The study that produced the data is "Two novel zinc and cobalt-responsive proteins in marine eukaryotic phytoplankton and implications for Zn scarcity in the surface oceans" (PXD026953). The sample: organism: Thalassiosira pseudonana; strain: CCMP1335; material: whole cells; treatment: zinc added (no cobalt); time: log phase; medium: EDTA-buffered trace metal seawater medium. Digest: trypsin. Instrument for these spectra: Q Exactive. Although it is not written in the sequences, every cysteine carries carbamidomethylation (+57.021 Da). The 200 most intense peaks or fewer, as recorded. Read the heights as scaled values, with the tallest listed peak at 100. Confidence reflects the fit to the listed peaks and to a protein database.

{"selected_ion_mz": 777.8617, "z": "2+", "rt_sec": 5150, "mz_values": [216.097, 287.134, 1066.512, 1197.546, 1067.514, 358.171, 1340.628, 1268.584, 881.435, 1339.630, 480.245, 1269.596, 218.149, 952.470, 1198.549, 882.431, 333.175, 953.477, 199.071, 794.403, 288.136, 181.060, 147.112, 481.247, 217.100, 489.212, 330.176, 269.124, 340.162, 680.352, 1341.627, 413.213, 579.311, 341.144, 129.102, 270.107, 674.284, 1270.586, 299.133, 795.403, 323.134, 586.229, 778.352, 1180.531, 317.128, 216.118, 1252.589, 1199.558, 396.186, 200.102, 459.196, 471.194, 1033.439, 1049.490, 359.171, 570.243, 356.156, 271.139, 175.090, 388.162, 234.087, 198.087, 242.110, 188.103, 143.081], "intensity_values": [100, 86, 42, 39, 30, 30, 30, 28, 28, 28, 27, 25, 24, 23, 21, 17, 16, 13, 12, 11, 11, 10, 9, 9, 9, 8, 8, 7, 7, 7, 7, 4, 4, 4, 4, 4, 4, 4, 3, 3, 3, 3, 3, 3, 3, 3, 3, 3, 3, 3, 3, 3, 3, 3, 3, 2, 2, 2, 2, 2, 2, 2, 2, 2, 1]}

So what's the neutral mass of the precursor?
Computed: 1553.709 Da. Method: (m/z − 1.00728) × 2.

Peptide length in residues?
Residues: 15.

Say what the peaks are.
147.11 is y1 +K, 218.15 is y2 +A, 333.18 is y3 +D, 480.25 is y4 +F, 579.31 is y5 +V, 680.35 is y6 +T, 794.40 is y7 +N, 881.44 is y8 +S, 952.47 is y9 +A, 1066.51 is y10 +N, 1197.55 is y11 +M, 1268.58 is y12 +A, 1339.63 is y13 +A, 216.10 is b2 +SQ, 287.13 is b3 +A, 358.17 is b4 +A, 489.21 is b5 +M, 674.28 is b7 +NA, 129.10 is y1-H2O, 1049.49 is y10-NH3, 1180.53 is y11-NH3, 198.09 is b2-H2O, 199.07 is b2-NH3, 269.12 is b3-H2O, 270.11 is b3-NH3, 340.16 is b4-H2O, 341.14 is b4-NH3, 586.23 is b6-NH3, 188.10 is a2, 330.18 is a4, 143.08 is internal AA, 200.10 is internal QA, 271.14 is internal QAA, 317.13 is internal AMN, 388.16 is internal AAMN, 217.10 is b2 M+1, 288.14 is b3 M+1, 359.17 is b4 M+1, 481.25 is y4 M+1, 795.40 is y7 M+1, 882.43 is y8 M+1, 953.48 is y9 M+1, 1067.51 is y10 M+1, 1198.55 is y11 M+1, 1199.56 is y11 M+2, 1269.60 is y12 M+1, 1340.63 is y13 M+1, 1341.63 is y13 M+2

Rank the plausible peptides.
1) SQAAMNASNTVFDAK [near certain]

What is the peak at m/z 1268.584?
It is y12 at m/z 1268.584: the last 12 residues (AMNASNTVFDAK), charge 1+.